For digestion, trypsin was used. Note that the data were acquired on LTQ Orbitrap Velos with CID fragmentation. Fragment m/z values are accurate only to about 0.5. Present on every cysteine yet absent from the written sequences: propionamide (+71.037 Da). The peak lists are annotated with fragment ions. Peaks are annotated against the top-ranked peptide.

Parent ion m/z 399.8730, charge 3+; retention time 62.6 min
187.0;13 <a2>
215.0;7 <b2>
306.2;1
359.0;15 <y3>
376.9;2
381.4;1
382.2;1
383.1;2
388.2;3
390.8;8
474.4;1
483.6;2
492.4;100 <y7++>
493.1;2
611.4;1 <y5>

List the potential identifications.
DVWWHDLVK, 99%

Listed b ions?
b2.

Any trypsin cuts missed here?
Zero missed sites.